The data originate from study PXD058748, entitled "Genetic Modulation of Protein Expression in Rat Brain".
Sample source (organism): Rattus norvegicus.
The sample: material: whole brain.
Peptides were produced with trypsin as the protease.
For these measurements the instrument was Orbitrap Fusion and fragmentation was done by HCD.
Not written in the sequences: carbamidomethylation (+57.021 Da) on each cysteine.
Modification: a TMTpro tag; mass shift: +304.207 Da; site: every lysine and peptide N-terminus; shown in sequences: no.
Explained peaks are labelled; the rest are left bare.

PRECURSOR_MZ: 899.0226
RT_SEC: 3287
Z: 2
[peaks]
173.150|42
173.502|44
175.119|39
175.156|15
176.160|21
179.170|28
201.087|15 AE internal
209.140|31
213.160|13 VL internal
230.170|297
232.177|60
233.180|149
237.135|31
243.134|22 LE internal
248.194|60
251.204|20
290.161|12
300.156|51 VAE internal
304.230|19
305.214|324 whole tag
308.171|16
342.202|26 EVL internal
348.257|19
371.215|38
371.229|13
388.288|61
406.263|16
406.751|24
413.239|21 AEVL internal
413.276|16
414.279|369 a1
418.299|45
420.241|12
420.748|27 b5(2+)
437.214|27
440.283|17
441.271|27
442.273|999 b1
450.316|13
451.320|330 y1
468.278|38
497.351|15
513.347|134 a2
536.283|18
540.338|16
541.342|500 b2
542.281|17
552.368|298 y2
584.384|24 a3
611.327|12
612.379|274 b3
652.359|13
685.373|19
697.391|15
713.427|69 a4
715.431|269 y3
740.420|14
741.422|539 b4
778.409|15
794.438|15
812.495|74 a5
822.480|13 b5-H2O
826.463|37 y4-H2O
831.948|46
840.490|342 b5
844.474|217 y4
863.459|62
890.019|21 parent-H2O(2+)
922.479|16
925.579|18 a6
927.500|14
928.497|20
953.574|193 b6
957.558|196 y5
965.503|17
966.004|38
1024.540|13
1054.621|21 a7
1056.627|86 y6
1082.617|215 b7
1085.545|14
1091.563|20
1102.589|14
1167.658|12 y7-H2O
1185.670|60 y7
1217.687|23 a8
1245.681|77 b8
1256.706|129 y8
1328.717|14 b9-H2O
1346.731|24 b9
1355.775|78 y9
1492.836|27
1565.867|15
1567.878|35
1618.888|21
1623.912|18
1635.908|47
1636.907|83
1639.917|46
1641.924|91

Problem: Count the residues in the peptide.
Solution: Its length is 10 residues.

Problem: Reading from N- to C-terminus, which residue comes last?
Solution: Lysine, symbol K.

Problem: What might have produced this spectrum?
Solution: HVAEVLEYTK
Est. probability: 0.99
Other candidates: nothing close

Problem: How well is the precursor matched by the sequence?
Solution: Theory gives m/z 899.0237; the error is then -1.3 ppm.

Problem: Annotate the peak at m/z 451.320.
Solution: m/z 451.320 represents y1, namely the last residue (K), charge 1+.

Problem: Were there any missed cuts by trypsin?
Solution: No, none.

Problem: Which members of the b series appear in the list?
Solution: b1, b2, b3, b4, b5, b6, b7, b8 and b9.